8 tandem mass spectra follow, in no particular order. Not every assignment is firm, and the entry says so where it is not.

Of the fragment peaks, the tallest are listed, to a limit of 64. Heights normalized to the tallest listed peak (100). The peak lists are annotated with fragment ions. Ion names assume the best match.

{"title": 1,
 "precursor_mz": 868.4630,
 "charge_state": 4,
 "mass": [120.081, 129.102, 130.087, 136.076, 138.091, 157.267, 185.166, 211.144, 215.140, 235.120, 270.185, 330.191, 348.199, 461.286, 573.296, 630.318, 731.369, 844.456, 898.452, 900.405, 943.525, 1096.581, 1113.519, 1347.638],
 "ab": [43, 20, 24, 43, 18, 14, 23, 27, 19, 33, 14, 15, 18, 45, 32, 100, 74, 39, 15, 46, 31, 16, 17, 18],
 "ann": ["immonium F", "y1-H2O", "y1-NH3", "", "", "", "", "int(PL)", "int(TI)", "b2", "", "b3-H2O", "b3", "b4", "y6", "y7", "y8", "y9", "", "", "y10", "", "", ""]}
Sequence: HPLLPPDQVVANDIELGRDFSTIVITGPNTGGK (90%)
Precursor error: +0.7 ppm
From protein: Putative endonuclease MutS2 (mutSB, P94545)
Measured neutral mass: 3469.823 Da
Order not shown by the fragments: H1-P2, P5-I23, P28-K33

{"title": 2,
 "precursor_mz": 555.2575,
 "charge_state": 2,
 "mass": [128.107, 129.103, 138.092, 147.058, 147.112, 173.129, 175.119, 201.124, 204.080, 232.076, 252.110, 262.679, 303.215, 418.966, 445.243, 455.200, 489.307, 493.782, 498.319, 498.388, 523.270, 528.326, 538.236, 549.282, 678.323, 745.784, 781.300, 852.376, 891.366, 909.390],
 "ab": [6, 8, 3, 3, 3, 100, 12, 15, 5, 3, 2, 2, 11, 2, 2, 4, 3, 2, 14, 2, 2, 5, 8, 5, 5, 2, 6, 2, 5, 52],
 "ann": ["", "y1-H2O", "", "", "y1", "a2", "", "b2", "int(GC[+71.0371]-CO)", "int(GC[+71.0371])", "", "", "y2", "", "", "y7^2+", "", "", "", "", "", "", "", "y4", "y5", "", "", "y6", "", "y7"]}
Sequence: TVGC[+71.0371]EMDRK (90%)
From protein: 3-dehydroquinate synthase (aroB, P31102)
Measured neutral mass: 1108.500 Da

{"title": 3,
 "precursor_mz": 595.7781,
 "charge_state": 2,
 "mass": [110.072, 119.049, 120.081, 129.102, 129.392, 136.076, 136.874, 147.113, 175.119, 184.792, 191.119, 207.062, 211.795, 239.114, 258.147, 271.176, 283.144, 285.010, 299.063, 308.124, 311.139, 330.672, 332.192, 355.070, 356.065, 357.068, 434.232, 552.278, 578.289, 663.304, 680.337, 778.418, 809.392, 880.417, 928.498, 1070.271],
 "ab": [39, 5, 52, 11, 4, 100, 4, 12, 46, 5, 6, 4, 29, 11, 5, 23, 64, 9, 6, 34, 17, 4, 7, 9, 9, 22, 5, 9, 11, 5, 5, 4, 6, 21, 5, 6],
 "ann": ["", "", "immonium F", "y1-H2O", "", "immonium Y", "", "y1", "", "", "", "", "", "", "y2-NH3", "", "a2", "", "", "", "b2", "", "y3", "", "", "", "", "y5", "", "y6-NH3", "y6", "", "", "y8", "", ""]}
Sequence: YFAEQGYGQK (99%)
Precursor error: +1.1 ppm
From protein: DNA polymerase III subunit delta (holA, P54459)
Measured neutral mass: 1189.542 Da
Order not shown by the fragments: Y1-F2, A3-E4, G6-Y7, G8-Q9

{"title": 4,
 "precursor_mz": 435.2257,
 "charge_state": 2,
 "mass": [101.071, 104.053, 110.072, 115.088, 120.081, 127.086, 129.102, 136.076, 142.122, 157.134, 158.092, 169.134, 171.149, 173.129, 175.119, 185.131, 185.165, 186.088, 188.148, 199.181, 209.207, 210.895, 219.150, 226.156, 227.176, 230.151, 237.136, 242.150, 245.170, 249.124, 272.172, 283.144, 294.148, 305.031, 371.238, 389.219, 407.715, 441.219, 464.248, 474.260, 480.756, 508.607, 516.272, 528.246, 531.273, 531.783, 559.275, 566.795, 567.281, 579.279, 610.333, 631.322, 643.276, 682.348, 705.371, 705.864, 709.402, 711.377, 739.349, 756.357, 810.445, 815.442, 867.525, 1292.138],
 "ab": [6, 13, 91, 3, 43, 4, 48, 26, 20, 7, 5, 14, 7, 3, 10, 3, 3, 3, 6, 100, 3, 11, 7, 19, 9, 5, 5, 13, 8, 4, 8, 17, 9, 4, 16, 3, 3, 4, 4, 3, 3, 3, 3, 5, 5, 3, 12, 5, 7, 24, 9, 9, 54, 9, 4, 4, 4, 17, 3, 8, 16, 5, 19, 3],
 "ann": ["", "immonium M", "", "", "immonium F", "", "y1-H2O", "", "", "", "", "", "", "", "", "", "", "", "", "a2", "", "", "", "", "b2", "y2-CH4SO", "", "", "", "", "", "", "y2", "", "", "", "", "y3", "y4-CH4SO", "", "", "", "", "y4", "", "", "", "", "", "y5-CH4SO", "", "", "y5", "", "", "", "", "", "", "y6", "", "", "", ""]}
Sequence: LIDSFM(+15.99)K (99%)
Precursor error: +0.5 ppm
From protein: Recombination protein RecR (recR, P24277)
Measured neutral mass: 868.437 Da
Order not shown by the fragments: M6-K7

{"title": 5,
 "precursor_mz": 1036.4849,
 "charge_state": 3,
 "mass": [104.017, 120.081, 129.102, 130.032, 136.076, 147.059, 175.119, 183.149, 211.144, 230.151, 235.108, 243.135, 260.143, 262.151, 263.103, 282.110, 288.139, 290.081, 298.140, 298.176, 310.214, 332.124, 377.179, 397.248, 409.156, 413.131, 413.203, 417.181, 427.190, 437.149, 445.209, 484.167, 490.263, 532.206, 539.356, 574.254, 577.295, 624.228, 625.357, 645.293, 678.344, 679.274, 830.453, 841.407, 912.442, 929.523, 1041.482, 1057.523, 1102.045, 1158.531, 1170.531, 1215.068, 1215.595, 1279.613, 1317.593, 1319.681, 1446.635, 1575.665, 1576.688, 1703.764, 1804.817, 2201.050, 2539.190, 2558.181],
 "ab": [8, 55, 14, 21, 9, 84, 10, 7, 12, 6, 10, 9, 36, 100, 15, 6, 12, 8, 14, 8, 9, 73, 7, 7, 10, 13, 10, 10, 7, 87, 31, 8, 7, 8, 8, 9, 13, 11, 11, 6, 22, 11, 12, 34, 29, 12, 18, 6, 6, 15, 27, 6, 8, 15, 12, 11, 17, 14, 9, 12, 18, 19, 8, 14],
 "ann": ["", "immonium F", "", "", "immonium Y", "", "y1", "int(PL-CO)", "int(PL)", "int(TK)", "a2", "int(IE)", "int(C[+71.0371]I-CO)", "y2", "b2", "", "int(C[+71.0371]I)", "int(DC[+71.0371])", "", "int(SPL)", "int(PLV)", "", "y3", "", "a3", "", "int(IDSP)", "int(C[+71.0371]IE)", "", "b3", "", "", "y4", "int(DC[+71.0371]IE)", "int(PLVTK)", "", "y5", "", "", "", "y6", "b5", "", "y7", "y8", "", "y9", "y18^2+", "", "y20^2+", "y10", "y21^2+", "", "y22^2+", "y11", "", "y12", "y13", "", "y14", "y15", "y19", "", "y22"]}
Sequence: FDC[+71.0371]IEIDSPLVTKEEFEEAYTSLDSR (90%)
From protein: Histidinol dehydrogenase (hisD, O34651)
Measured neutral mass: 3106.433 Da

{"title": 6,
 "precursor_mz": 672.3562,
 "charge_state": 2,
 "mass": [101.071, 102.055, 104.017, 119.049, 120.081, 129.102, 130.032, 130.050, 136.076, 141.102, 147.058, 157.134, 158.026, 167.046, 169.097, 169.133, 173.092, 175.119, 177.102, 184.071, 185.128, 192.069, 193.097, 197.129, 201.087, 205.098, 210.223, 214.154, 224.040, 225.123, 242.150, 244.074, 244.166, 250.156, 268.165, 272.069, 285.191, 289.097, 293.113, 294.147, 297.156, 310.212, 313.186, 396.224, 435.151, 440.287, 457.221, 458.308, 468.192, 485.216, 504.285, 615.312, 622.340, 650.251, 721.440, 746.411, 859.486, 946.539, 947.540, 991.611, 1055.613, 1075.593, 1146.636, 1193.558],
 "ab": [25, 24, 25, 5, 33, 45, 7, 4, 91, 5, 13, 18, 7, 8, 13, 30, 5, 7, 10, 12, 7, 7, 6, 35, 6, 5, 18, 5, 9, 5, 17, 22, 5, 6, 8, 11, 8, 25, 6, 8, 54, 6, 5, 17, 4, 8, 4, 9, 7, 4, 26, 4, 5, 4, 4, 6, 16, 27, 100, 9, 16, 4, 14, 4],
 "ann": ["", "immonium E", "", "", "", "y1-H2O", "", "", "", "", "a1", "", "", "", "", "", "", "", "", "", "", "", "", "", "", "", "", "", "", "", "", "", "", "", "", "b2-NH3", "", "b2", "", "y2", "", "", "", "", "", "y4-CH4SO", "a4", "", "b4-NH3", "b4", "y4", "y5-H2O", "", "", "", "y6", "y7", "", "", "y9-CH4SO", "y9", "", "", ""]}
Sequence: C[+71.0371]NPVLLEPIM[+15.9949]K (90%)
From protein: Elongation factor G (fusA, P80868)
Measured neutral mass: 1342.698 Da

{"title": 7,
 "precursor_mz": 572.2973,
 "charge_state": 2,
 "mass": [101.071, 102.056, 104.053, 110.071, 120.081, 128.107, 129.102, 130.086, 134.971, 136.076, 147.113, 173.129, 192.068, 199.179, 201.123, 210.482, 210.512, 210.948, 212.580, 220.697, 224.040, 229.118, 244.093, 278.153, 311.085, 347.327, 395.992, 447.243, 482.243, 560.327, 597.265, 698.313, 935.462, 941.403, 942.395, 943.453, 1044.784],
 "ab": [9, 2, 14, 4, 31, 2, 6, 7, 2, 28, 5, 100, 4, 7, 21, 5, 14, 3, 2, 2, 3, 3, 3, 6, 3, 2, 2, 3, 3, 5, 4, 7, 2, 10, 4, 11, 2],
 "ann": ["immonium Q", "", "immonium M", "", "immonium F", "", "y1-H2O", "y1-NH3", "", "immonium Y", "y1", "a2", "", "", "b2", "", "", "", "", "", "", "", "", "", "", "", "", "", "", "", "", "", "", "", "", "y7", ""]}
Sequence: TVFYNLMQK (65%); or another sequence or form (35%)
Measured neutral mass: 1142.580 Da

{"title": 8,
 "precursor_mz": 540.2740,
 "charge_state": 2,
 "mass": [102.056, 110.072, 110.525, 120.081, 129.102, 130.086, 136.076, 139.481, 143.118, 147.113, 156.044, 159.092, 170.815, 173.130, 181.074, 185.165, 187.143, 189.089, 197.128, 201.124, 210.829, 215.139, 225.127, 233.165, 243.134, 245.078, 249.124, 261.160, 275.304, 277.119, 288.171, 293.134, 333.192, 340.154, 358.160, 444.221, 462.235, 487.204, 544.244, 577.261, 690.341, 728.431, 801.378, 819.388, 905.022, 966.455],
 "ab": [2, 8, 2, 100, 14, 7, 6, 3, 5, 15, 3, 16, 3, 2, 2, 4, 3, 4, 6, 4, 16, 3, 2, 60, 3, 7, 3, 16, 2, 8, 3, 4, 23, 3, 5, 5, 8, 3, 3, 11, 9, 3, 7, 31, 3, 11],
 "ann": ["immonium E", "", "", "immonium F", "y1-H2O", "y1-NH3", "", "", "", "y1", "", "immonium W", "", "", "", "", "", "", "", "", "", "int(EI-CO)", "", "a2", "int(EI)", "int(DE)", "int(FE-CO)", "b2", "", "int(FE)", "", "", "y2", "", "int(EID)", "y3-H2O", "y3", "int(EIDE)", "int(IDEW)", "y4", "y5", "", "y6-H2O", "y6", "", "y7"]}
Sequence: LFEIDEWK (99%)
Precursor error: -0.1 ppm
From protein: Maltose phosphorylase (mdxK, O06993)
Measured neutral mass: 1078.533 Da
Order not shown by the fragments: none

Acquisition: Species of origin: Bacillus subtilis subsp. subtilis str. 168. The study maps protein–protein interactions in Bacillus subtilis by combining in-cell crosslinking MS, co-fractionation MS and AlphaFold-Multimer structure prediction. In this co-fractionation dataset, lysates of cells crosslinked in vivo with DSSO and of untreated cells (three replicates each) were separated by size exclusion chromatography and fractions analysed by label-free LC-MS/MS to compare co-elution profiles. The peptides come from proteins digested with trypsin. Tandem mass spectra were obtained on Q Exactive.